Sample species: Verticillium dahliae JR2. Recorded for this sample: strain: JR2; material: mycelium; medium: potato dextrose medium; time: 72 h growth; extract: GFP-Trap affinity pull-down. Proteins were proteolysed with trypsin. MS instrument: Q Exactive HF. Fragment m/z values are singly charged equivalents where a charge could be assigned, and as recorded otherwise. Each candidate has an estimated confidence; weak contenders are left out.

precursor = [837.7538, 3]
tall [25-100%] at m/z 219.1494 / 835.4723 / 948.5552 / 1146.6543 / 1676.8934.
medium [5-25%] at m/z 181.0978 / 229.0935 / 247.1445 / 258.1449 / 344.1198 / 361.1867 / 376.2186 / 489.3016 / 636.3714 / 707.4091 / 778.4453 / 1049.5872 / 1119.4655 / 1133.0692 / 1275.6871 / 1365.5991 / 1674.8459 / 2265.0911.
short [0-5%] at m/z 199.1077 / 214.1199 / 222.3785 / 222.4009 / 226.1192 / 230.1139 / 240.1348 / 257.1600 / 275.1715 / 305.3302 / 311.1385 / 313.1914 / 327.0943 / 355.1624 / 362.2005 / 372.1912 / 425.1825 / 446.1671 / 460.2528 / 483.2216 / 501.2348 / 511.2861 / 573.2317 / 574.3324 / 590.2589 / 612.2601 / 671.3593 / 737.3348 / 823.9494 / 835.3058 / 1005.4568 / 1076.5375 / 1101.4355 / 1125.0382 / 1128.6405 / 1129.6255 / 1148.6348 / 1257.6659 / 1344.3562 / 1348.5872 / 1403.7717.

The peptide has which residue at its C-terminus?
Lysine, symbol K.

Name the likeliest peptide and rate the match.
- FVNNDFQENKEPTIGAAFLTQK, very strong

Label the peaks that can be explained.
m/z 181.0978: int. PT-H2O
m/z 199.1077: int. PT
m/z 214.1199: int. VN
m/z 219.1494: a2
m/z 229.0935: int. NN
m/z 230.1139: int. TQ
m/z 247.1445: b2
m/z 257.1600: y2-H2O
m/z 258.1449: y2-NH3
m/z 275.1715: y2
m/z 344.1198: int. NND
m/z 361.1867: b3
m/z 376.2186: y3
m/z 489.3016: y4
m/z 511.2861: int. PTIGAA
m/z 573.2317: b5-NH3
m/z 590.2589: b5
m/z 636.3714: y5
m/z 707.4091: y6
m/z 737.3348: b6
m/z 778.4453: y7
m/z 823.9494: y15^2+
m/z 835.4723: y8
m/z 948.5552: y9
m/z 1049.5872: y10
m/z 1128.6405: y11-H2O
m/z 1129.6255: y11-NH3
m/z 1133.0692: y20^2+
m/z 1146.6543: y11
m/z 1257.6659: y12-H2O
m/z 1275.6871: y12
m/z 1348.5872: b11-NH3
m/z 1365.5991: b11
m/z 1403.7717: y13
m/z 2265.0911: y20

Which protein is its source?
Vacuolar protein sorting-associated protein (BJF96_g1759, A0AA44WP14), residues 35 to 56; the same sequence is also encoded elsewhere (other genes: 1).

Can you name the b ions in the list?
b2, b3, b5, b6 and b11.

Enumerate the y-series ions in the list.
y2, y3, y4, y5, y6, y7, y8, y9, y10, y11, y12, y13, y15 and y20.

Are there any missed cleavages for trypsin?
1, namely after K10.